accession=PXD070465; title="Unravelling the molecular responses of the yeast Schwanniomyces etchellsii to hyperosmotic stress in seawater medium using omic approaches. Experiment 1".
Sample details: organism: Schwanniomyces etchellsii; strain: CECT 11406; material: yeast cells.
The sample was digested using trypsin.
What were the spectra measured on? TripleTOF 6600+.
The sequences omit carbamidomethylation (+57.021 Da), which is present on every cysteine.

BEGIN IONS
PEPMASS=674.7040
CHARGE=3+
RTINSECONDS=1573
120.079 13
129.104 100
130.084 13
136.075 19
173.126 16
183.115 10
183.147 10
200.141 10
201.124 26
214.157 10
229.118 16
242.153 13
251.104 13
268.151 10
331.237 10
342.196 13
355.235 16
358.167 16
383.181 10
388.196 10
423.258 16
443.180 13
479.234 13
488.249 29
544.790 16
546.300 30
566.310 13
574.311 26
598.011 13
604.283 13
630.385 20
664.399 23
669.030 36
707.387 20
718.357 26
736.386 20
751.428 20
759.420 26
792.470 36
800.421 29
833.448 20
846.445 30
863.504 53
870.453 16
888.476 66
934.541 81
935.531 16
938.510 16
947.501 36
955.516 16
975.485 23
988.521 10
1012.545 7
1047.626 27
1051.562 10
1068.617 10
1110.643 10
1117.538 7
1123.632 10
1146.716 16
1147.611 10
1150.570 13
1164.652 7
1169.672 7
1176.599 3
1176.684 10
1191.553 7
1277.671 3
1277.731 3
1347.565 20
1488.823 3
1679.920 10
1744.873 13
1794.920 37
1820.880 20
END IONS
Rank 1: KVEEMTKEIAAQLQYLK
ID confidence: high
PTMs: none; Calculated mass: 2021.0867 Da; Precursor error: +1.7 ppm; Cleavages seen: 13 of 16; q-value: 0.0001
Fragment matches:
y1-H2O: 129.104
y1-NH3: 130.084
Imm-Y: 136.075
internal-VE-CO: 201.124
internal-QL-CO: 214.157
internal-VE: 229.118
internal-QL: 242.153
y3: 423.258
b8-H2O²⁺: 479.234
b8²⁺: 488.249
b9²⁺: 544.790
y5: 664.399
p-NH3³⁺: 669.030
b6: 718.357
b13²⁺: 736.386
y6: 792.470
b14²⁺: 800.421
y14²⁺: 833.448
b7: 846.445
y7: 863.504
y8: 934.541
b16²⁺: 938.510
y16²⁺: 947.501
b8: 975.485
y9: 1047.626
y10: 1176.684
b15-H2O: 1744.873
y15: 1794.920